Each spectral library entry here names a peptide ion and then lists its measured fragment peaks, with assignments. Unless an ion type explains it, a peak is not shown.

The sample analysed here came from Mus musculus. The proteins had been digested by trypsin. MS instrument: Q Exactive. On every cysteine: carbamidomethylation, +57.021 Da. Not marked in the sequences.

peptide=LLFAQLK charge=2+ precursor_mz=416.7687
84.045 31 imm Q-NH3
84.082 29 imm K-NH3
86.097 999 imm L/I
101.072 142 imm Q
120.081 118 imm F
129.103 58 y1-H2O
130.087 18 y1-NH3
147.113 38 y1
191.119 20 internal FA-CO
199.181 340 a2
200.103 34 internal AQ
214.155 14 internal QL-CO
219.113 35 internal FA
227.176 59 b2
233.165 19 internal LF-CO
242.150 12 internal QL
260.197 55 y2
261.160 17 internal LF
313.186 13 internal AQL
347.172 115 internal FAQ
370.246 26 y3-H2O
371.229 40 y3-NH3
459.293 66 y4
606.361 166 y5
719.446 33 y6
Assignment confidence: near certain, 99%

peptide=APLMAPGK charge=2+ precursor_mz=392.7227
70.066 999 imm P
84.082 230 imm K-NH3
86.097 737 imm L/I
129.103 201 y1-H2O
130.087 143 y1-NH3
141.103 186 a2
147.113 304 y1
169.098 126 b2
183.150 232 internal PL-CO
204.135 49 y2
211.144 94 internal PL
301.187 332 y3
357.204 132 y7 2+
372.225 87 y4
413.221 32 b4
503.266 99 y5
616.350 76 y6
Assignment confidence: near certain, 99%

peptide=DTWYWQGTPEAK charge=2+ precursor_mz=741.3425
129.103 143 y1-H2O
136.076 196 imm Y
147.113 85 y1
159.092 999 imm W
189.087 51 a2
217.082 61 b2
218.151 142 y2
227.102 70 internal PE
298.140 50 internal PEA
385.151 201 b3-H2O
403.161 96 b3
444.246 361 y4
602.314 132 y6
713.346 74 y7-NH3
730.371 69 y7
916.452 144 y8
1079.516 82 y9
Assignment confidence: near certain, 99%

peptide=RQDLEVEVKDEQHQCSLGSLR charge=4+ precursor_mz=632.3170
175.119 379 y1
201.123 121 internal SL
229.119 77 internal DL
400.194 451 b3
432.257 408 y4
451.731 179 y8-H2O 2+
513.278 291 b4
529.262 159 y9 2+
545.342 180 y5
552.943 156 y14 3+
584.786 186 y10-NH3 2+
642.321 999 b5
706.814 121 y12-NH3 2+
713.393 83 a6
715.332 287 y12 2+
741.388 435 b6
779.378 481 y13 2+
792.403 554 y7
803.896 195 b13 2+
828.913 155 y14 2+
842.439 152 a7
870.433 707 b7
920.463 353 y8
969.498 243 b8
Assignment confidence: near certain, 99%